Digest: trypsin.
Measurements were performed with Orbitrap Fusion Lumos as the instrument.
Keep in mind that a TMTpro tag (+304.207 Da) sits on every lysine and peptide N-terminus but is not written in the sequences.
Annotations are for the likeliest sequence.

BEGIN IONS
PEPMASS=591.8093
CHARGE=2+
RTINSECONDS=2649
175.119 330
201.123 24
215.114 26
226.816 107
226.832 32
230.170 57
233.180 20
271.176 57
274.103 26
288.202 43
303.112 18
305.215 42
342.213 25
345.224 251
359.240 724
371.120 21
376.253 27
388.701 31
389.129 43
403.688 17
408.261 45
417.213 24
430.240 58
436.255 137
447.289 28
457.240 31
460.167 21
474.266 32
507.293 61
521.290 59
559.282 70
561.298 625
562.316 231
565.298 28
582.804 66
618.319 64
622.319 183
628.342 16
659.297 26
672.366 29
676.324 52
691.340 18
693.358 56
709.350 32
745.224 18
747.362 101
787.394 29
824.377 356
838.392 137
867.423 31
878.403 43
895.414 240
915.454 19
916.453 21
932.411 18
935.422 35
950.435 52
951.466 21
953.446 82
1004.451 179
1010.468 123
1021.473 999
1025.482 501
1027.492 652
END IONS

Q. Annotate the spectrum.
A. 175.119 is y1 +R; 288.202 is y2 +L; 359.240 is y3 +A; 474.266 is y4 +D; 561.298 is y5 +S; 676.324 is y6 +D; 747.362 is y7 +A; 436.255 is b1 +M; 507.293 is b2 +A; 622.319 is b3 +D; 709.350 is b4 +S; 824.377 is b5 +D; 895.414 is b6 +A; 271.176 is y2-NH3; 342.213 is y3-NH3; 457.240 is y4-NH3; 659.297 is y6-NH3; 691.340 is b4-H2O; 408.261 is a1; 867.423 is a6; 582.804 is prec-H2O++; 274.103 is ADS internal; 389.129 is ADSD internal; 305.215 is tag ion

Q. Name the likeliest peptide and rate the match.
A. MADSDALR 99%

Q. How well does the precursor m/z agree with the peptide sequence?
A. Taking 591.8090 as the calculated m/z, the error equals +0.5 ppm.

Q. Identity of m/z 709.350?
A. It is b4 at m/z 709.350: the first 4 residues (MADS), charge 1+.

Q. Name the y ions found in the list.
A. y1, y2, y3, y4, y5, y6 and y7.

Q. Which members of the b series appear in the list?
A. b1, b2, b3, b4, b5 and b6.